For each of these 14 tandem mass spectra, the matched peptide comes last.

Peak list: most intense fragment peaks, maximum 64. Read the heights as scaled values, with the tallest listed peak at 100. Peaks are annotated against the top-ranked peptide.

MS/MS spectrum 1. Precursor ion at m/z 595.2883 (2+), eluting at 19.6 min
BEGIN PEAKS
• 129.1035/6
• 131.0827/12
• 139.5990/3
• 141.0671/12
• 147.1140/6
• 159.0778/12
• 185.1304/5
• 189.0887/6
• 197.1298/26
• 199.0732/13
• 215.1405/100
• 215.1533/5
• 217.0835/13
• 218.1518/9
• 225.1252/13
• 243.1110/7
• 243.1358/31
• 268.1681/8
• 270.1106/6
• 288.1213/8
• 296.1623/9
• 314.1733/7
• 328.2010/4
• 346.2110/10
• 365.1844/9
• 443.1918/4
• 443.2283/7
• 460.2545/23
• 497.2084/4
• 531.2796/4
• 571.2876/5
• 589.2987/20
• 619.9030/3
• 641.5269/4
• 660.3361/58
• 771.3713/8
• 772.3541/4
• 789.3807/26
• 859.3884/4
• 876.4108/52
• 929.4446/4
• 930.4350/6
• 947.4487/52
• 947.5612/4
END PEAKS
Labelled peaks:
mz,ion
129.1035,y1-H2O
131.0827,int AS-CO
141.0671,int AS-H2O
147.1140,y1
159.0778,int AS
185.1304,int LA
189.0887,int SE-CO
199.0732,int SE-H2O
215.1405,a2
217.0835,int SE
218.1518,y2
225.1252,b2-H2O
243.1110,int NQ
243.1358,b2
270.1106,int ASE-H2O
288.1213,int ASE
296.1623,b3-H2O
314.1733,b3
328.2010,y3-H2O
346.2110,y3
443.1918,int AENQ
443.2283,y4-NH3
460.2545,y4
571.2876,y5-H2O
589.2987,y5
660.3361,y6
771.3713,y7-H2O
772.3541,y7-NH3
789.3807,y7
859.3884,y8-NH3
876.4108,y8
929.4446,y9-H2O
947.4487,y9
Likeliest peptide: ELASEAENQAK
Certainty: 99%
Other contenders: n/a
Elemental formula: C48H80N14O21

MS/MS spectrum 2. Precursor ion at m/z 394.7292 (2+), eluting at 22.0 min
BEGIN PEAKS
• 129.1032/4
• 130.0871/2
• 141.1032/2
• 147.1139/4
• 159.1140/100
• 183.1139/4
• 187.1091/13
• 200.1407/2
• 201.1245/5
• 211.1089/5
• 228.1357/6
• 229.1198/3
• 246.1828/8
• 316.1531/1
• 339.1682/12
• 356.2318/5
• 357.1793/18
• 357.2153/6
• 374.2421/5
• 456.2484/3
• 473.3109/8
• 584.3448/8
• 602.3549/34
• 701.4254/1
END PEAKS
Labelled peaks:
mz,ion
129.1032,y1-H2O
130.0871,y1-NH3
147.1139,y1
159.1140,a2
187.1091,b2
200.1407,int VQ-CO
201.1245,int VE-CO
211.1089,int VE-H2O
228.1357,int VQ
229.1198,int VE
246.1828,y2
316.1531,b3
339.1682,int EVQ-H2O
356.2318,y3-H2O
357.1793,int EVQ
357.2153,y3-NH3
374.2421,y3
456.2484,int VEVQ
473.3109,y4
584.3448,y5-H2O
602.3549,y5
701.4254,y6
Likeliest peptide: SVEVQVK
Certainty: 99%
Other contenders: n/a
Elemental formula: C34H61N9O12

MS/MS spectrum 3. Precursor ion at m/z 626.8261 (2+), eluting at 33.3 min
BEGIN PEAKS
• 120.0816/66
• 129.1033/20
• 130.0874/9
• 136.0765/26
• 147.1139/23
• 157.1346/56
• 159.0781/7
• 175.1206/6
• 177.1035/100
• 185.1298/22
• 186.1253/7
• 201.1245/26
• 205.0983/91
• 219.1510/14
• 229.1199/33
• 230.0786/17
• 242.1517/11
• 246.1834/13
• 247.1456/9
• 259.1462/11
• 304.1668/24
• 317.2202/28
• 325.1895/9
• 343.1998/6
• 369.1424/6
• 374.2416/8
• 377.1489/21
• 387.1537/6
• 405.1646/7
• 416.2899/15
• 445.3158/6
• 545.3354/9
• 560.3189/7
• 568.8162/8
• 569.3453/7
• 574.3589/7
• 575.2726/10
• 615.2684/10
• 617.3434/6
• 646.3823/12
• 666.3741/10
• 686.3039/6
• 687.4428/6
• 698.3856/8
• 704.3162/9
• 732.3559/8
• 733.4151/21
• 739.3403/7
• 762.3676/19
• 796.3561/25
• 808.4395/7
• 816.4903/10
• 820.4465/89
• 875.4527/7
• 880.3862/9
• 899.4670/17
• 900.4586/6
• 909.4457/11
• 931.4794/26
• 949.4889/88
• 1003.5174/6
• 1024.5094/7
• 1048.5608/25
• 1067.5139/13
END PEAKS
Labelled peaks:
mz,ion
120.0816,F immonium
129.1033,y1-H2O
130.0874,y1-NH3
147.1139,y1
177.1035,a2
201.1245,int VE-CO
205.0983,b2
219.1510,int FV-CO
229.1199,int VE
246.1834,y2
247.1456,int FV
304.1668,b3
317.2202,y3
405.1646,int ESST
416.2899,y4
545.3354,y5
646.3823,y6
733.4151,y7
820.4465,y8
931.4794,y9-H2O
949.4889,y9
1048.5608,y10
Likeliest peptide: GFVESSTEVAVK
Certainty: 99%
Other contenders: n/a
Elemental formula: C55H89N13O20

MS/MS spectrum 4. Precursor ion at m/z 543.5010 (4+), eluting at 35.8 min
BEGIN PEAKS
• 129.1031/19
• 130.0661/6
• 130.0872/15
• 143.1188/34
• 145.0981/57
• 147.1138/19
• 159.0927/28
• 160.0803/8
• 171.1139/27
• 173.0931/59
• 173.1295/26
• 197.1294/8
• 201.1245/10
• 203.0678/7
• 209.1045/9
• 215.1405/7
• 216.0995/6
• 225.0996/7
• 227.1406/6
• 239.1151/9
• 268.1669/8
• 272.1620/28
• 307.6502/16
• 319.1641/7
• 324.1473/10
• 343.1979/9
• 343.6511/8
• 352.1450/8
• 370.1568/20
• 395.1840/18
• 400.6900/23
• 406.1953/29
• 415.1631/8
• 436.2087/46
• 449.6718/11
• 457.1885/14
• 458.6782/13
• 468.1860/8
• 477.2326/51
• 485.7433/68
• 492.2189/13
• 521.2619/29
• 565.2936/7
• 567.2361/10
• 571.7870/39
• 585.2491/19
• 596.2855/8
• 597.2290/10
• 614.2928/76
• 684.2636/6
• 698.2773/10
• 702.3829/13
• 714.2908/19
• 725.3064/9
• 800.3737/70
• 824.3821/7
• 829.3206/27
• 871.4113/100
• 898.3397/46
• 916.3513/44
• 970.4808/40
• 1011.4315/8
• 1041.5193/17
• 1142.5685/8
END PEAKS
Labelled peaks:
mz,ion
129.1031,y1-H2O
130.0872,y1-NH3
143.1188,int AV-CO
145.0981,int TA-CO
147.1138,y1
159.0927,W immonium
171.1139,int AV
173.0931,int TA
173.1295,int SL-CO
197.1294,int LT-H2O
201.1245,int SL
203.0678,int DS
209.1045,int HA
215.1405,int LT
216.0995,int SQ
225.0996,int HS
239.1151,int TH
272.1620,int TAV
307.6502,y6 2+
319.1641,y3
324.1473,int WH
343.1979,int TAVA
352.1450,b3-H2O
370.1568,b3
395.1840,int AWH
400.6900,y7 2+
406.1953,y4
415.1631,b7 2+
436.2087,y8 2+
449.6718,b8-H2O 2+
457.1885,b4
458.6782,b8 2+
477.2326,y5
485.7433,y9 2+
521.2619,y10 2+
567.2361,b5-H2O
571.7870,y11 2+
585.2491,b5
596.2855,y6-H2O
614.2928,y6
714.2908,b6
800.3737,y7
829.3206,b7
871.4113,y8
898.3397,b8-H2O
916.3513,b8
970.4808,y9
1011.4315,b9-H2O
1041.5193,y10
1142.5685,y11
Likeliest peptide: MTHSQEDSLTAVAWHASGDK
Certainty: 99%
Other contenders: n/a
Elemental formula: C91H139N27O33S

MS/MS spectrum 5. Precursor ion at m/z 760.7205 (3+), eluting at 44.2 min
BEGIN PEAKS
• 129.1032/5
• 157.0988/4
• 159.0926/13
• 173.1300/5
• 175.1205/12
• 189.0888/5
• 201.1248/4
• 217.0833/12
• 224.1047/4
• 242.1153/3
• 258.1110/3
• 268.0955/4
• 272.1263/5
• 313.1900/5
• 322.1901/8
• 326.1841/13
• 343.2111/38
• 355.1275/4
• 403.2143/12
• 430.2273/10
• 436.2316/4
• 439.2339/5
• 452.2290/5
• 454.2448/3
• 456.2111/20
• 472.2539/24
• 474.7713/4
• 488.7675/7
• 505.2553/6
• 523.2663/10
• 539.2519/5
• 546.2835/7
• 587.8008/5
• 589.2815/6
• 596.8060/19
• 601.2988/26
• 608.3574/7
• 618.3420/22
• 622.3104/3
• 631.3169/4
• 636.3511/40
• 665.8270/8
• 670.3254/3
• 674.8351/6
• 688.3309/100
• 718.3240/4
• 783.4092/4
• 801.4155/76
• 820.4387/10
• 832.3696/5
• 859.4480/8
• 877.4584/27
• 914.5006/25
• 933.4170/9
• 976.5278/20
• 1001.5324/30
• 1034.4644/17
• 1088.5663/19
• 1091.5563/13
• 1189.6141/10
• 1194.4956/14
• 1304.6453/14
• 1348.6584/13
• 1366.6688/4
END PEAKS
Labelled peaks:
mz,ion
129.1032,int GV-CO
157.0988,int GV
173.1300,int SL-CO
175.1205,y1
189.0888,int TS
201.1248,int SL
217.0833,int DT
224.1047,int PSG-H2O
242.1153,int PSG
272.1263,int GVD
322.1901,b3
326.1841,y3-NH3
343.2111,y3
430.2273,b10-H2O 2+
436.2316,b5
439.2339,b10 2+
454.2448,y4-H2O
456.2111,int PSGVD
472.2539,y4
488.7675,b11 2+
505.2553,b6-H2O
523.2663,b6
546.2835,b12 2+
587.8008,b13-H2O 2+
596.8060,b13 2+
601.2988,y5
608.3574,a7
618.3420,b7-H2O
631.3169,b14-H2O 2+
636.3511,b7
670.3254,y6-H2O
674.8351,b15-H2O 2+
688.3309,y6
783.4092,y7-H2O
801.4155,y7
820.4387,b9
859.4480,b10-H2O
877.4584,b10
914.5006,y8
976.5278,b11
1001.5324,y9
1088.5663,y10
1091.5563,b12
1189.6141,y11
1304.6453,y12
1348.6584,b15-H2O
1366.6688,b15
Likeliest peptide: AIHGGSLPSGVDTSSLLSEEPAR
Certainty: 99%
Other contenders: n/a
Elemental formula: C96H158N28O36

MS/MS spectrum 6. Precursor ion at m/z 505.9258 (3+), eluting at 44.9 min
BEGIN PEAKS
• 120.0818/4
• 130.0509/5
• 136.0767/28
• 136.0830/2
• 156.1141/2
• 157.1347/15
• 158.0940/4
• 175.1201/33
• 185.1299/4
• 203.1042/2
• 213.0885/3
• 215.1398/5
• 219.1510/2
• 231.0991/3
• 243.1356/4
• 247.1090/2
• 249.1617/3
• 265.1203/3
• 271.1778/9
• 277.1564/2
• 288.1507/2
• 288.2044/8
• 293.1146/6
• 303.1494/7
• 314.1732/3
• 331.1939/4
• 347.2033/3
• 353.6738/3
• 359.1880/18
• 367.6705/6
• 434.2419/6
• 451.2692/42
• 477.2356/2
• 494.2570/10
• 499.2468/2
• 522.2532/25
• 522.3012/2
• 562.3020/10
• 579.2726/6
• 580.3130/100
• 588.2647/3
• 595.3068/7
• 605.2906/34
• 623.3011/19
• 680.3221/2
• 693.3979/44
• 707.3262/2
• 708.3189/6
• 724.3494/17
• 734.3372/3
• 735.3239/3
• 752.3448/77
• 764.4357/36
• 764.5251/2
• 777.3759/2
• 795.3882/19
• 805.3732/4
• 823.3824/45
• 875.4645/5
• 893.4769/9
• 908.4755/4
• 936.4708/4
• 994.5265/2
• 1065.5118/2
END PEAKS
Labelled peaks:
mz,ion
136.0767,Y immonium
157.1347,int AI-CO
158.0940,y1-NH3
175.1201,y1
185.1299,int AI
203.1042,int TE-CO
213.0885,int TE-H2O
215.1398,int IE-CO
231.0991,int TE
243.1356,int IE
247.1090,int YT-H2O
249.1617,int YL-CO
265.1203,int YT
271.1778,y2-NH3
277.1564,int YL
288.1507,b2
288.2044,y2
293.1146,int EY
303.1494,b5-H2O 2+
314.1732,int EAI
331.1939,a3
347.2033,y5 2+
359.1880,b3
367.6705,b6-H2O 2+
434.2419,y3-NH3
451.2692,y3
477.2356,int AIEY
494.2570,a4
522.2532,b4
562.3020,y4-H2O
580.3130,y4
595.3068,a5
605.2906,b5-H2O
623.3011,b5
693.3979,y5
724.3494,a6
734.3372,b6-H2O
735.3239,b6-NH3
752.3448,b6
764.4357,y6
795.3882,a7
805.3732,b7-H2O
823.3824,b7
875.4645,y7-H2O
893.4769,y7
908.4755,a8
936.4708,b8
994.5265,y8
1065.5118,b9
Likeliest peptide: RMAYTEAIEYLR
Certainty: 99%
Other contenders: n/a
Elemental formula: C67H106N18O20S

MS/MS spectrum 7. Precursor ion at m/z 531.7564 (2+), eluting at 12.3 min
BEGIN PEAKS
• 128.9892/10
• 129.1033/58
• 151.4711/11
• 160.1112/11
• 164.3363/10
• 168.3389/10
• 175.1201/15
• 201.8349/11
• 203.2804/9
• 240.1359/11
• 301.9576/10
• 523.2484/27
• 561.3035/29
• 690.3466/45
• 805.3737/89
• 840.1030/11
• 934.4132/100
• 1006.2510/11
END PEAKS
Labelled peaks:
mz,ion
175.1201,y1
240.1359,b2-H2O
523.2484,p-NH3 2+
561.3035,y5
690.3466,y6
805.3737,y7
934.4132,y8
Likeliest peptide: KEDEASVER
Certainty: 99%
Other contenders: n/a
Elemental formula: C42H71N13O19

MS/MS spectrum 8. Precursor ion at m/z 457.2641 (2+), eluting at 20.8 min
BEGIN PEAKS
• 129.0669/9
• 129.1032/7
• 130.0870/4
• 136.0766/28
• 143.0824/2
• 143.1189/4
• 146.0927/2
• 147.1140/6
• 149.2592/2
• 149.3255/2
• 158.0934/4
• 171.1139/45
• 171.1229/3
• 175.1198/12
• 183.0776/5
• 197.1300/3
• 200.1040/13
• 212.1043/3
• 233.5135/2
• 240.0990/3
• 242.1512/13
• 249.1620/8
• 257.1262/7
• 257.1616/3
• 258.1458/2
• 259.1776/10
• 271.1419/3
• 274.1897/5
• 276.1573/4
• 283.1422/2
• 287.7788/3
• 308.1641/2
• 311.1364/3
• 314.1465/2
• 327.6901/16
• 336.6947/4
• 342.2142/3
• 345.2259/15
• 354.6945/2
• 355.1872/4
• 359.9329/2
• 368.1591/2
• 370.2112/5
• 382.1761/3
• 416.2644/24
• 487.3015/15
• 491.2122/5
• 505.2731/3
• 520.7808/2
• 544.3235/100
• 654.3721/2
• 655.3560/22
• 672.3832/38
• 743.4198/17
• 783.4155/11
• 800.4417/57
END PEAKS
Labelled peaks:
mz,ion
129.0669,int GA
143.0824,int AA
143.1189,a2
158.0934,y1-NH3
171.1139,b2
175.1198,y1
200.1040,int AQ
242.1512,b3
257.1262,int GAQ
257.1616,y2-NH3
271.1419,int GAAA
274.1897,y2
314.1465,int GAQG
336.6947,y7 2+
342.2142,a4
345.2259,y3
370.2112,b4
416.2644,y4
487.3015,y5
544.3235,y6
655.3560,y7-NH3
672.3832,y7
743.4198,y8
783.4155,y9-NH3
800.4417,y9
Likeliest peptide: LGAQGAAAVR
Certainty: 99%
Other contenders: n/a
Elemental formula: C38H68N14O12

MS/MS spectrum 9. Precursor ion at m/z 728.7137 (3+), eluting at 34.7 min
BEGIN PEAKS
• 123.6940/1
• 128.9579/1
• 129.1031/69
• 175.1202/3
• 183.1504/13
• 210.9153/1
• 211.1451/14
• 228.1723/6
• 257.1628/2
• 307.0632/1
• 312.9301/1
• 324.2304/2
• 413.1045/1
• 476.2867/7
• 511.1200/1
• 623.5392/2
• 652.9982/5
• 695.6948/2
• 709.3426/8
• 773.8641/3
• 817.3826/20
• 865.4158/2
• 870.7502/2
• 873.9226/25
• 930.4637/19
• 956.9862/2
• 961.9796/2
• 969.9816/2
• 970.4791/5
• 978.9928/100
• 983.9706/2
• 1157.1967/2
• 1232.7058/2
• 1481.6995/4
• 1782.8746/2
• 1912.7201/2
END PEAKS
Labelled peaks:
mz,ion
175.1202,y1
211.1451,b2-NH3
228.1723,b2
257.1628,y2-NH3
324.2304,int PLI
476.2867,y4
652.9982,y16 3+
695.6948,y17 3+
709.3426,y11 2+
773.8641,y12 2+
817.3826,y13 2+
865.4158,y14-NH3 2+
873.9226,y14 2+
930.4637,y15 2+
969.9816,y16-H2O 2+
970.4791,y16-NH3 2+
978.9928,y16 2+
Likeliest peptide: VKPLISEYREYNTDTTVR
Certainty: 90%
Other contenders: n/a
Elemental formula: C96H154N26O32

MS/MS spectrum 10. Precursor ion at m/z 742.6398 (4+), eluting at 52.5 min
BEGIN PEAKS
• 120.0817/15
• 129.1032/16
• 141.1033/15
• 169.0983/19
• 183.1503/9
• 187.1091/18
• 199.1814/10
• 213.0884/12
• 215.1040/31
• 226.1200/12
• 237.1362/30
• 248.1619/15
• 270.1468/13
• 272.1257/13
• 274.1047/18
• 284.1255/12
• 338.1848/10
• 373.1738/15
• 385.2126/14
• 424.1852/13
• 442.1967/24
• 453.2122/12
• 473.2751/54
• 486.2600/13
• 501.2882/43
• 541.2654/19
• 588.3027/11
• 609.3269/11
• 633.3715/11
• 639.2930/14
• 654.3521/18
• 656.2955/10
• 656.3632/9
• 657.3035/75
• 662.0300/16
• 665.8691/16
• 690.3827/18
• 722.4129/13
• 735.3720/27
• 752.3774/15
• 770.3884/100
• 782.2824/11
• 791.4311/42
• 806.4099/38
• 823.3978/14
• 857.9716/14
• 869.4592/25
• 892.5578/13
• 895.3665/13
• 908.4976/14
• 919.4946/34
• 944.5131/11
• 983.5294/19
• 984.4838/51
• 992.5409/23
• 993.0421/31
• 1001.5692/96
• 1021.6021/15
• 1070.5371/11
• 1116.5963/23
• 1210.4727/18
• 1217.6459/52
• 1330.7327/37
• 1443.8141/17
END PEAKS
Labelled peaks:
mz,ion
120.0817,F immonium
129.1032,y1-H2O
141.1033,int PA-CO
169.0983,int PA
187.1091,int VD-CO
213.0884,int DP
215.1040,int VD
237.1362,b2
248.1619,y2
270.1468,int PAT
272.1257,int GDV
274.1047,int TGD
284.1255,int DPA
338.1848,b3
373.1738,int TGDV
385.2126,int GIVD
442.1967,int PATGD
453.2122,b4
501.2882,y9 2+
541.2654,int PATGDV
609.3269,y11 2+
639.2930,b6-H2O
657.3035,b6
662.0300,y19 3+
665.8691,y12 2+
690.3827,y6
722.4129,y13 2+
752.3774,b7-H2O
770.3884,b7
791.4311,y7
857.9716,y16 2+
869.4592,b8
908.4976,y17 2+
983.5294,y19-H2O 2+
984.4838,b9
992.5409,y19 2+
993.0421,y19 2+ isotope
1001.5692,y9
1116.5963,y10
1217.6459,y11
1330.7327,y12
1443.8141,y13
Likeliest peptide: VHTDFGIVDPATGDVIITDPITGKQETK
Certainty: 99%
Other contenders: n/a
Elemental formula: C131H211N33O45

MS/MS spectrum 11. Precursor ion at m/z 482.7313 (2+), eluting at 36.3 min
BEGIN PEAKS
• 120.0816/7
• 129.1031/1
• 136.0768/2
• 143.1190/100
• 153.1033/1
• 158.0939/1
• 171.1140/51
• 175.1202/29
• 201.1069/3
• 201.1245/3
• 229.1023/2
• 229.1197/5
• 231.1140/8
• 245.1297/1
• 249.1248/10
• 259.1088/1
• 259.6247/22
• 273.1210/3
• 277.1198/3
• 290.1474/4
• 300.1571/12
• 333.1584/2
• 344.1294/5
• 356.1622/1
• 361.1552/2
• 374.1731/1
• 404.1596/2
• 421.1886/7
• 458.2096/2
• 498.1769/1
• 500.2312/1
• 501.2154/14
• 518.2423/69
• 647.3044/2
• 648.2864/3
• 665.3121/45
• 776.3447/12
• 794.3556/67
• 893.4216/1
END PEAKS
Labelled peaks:
mz,ion
120.0816,F immonium
143.1190,a2
153.1033,b2-H2O
158.0939,y1-NH3
171.1140,b2
175.1202,y1
201.1069,int PM-CO
201.1245,int VE-CO
229.1023,int PM
229.1197,int VE
245.1297,int FP
249.1248,int EF-CO
259.1088,int EF-H2O
259.6247,y4 2+
273.1210,y2-NH3
277.1198,int EF
290.1474,y2
300.1571,b3
333.1584,y5 2+
344.1294,int PMD
356.1622,int EFP-H2O
374.1731,int EFP
404.1596,y3-NH3
421.1886,y3
500.2312,y4-H2O
501.2154,y4-NH3
518.2423,y4
647.3044,y5-H2O
648.2864,y5-NH3
665.3121,y5
776.3447,y6-H2O
794.3556,y6
893.4216,y7
Likeliest peptide: AVEFPMDR
Certainty: 99%
Other contenders: n/a
Elemental formula: C42H65N11O13S

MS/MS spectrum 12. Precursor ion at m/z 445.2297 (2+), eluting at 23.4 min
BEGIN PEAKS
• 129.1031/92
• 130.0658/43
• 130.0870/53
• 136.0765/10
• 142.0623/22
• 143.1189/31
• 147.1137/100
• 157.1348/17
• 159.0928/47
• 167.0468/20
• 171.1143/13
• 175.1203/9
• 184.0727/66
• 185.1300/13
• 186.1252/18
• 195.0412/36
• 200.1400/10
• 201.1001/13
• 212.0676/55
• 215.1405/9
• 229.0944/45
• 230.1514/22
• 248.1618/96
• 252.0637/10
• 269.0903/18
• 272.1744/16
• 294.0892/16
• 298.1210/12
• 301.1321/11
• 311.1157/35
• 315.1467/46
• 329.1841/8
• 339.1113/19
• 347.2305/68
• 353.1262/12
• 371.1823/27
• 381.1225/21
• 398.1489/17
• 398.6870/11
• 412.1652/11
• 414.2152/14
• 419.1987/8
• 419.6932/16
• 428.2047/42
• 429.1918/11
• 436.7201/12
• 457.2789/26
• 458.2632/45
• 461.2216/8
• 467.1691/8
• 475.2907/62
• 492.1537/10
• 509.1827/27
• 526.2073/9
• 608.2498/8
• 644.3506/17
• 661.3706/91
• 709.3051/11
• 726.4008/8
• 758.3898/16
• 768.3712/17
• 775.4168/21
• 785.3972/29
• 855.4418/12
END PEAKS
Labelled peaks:
mz,ion
129.1031,y1-H2O
130.0870,y1-NH3
147.1137,y1
159.0928,W immonium
201.1001,a2
212.0676,b2-NH3
229.0944,b2
230.1514,y2-H2O
248.1618,y2
301.1321,int NW
315.1467,int WQ
329.1841,int QVT
347.2305,y3
398.1489,b3-NH3
414.2152,int WQV
429.1918,int NWQ
436.7201,p-NH3 2+
457.2789,y4-H2O
458.2632,y4-NH3
475.2907,y4
526.2073,b4-NH3
661.3706,y5
758.3898,y6-NH3
775.4168,y6
Likeliest peptide: NNWQVTK
Certainty: 99%
Other contenders: n/a
Elemental formula: C39H60N12O12

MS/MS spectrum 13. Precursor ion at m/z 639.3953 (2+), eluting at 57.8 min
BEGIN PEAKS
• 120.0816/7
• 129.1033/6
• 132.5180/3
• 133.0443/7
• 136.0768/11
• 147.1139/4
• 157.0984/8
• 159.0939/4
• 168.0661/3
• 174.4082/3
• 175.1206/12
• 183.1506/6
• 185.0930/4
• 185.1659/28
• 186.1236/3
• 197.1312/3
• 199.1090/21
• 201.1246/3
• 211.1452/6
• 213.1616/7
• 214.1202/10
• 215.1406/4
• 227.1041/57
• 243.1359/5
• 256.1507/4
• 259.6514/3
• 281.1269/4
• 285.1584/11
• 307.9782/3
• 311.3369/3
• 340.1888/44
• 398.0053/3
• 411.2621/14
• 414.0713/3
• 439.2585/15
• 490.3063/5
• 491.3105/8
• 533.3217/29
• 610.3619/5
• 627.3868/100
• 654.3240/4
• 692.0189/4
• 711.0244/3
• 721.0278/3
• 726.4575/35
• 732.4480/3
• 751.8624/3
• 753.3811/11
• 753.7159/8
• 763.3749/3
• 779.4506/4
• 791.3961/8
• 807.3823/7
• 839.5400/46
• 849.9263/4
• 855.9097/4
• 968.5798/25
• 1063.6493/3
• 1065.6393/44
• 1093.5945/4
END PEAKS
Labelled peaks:
mz,ion
175.1206,y1
183.1506,int LP-CO
185.1659,a2
197.1312,int VP
199.1090,int PE-CO
211.1452,int LP
213.1616,b2
215.1406,int EI-CO
227.1041,int PE
243.1359,int EI
340.1888,int LPE
411.2621,a4
439.2585,b4
533.3217,y9 2+
610.3619,y5-NH3
627.3868,y5
726.4575,y6
839.5400,y7
968.5798,y8
1065.6393,y9
Likeliest peptide: VLPEIVPILER
Certainty: 99%
Other contenders: n/a
Elemental formula: C60H104N14O16

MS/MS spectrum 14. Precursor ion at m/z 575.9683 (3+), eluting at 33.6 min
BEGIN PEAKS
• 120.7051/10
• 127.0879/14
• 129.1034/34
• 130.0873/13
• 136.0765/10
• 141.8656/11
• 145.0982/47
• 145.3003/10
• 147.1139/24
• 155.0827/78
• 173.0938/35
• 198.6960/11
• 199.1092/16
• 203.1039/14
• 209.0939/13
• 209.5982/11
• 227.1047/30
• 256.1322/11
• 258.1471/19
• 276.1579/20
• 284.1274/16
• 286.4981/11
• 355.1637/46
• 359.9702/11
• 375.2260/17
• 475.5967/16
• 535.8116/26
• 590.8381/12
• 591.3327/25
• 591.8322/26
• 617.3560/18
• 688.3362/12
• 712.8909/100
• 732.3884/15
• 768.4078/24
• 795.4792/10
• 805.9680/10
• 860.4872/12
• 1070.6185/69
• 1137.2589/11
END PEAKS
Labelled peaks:
mz,ion
129.1034,y1-H2O
130.0873,y1-NH3
145.0982,a2
147.1139,y1
155.0827,b2-H2O
173.0938,b2
199.1092,int EP-CO
209.0939,int EP-H2O
227.1047,int EP
258.1471,y2-H2O
276.1579,y2
284.1274,b3-H2O
355.1637,int PEQ
375.2260,y3
475.5967,y12 3+
535.8116,y9 2+
590.8381,y10-H2O 2+
591.3327,y10-NH3 2+
591.8322,y10-NH3 2+ isotope
617.3560,y5
712.8909,y12 2+
732.3884,y6
768.4078,y13-H2O 2+
860.4872,y7
1070.6185,y9
Likeliest peptide: ATEPEQPIKDIEVEK
Certainty: 99%
Other contenders: n/a
Elemental formula: C75H124N18O28

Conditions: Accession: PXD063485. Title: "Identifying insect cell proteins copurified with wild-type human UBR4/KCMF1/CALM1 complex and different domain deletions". The sample originates from Trichoplusia ni. Conditions of this sample: strain: High Five cells; material: purified recombinant human UBR4/KCMF1/CALM1 complex with copurified insect proteins; extract: HisTrap affinity and size-exclusion purification. The protease used was trypsin. MS instrument: Orbitrap Exploris 480 | fragmentation: HCD.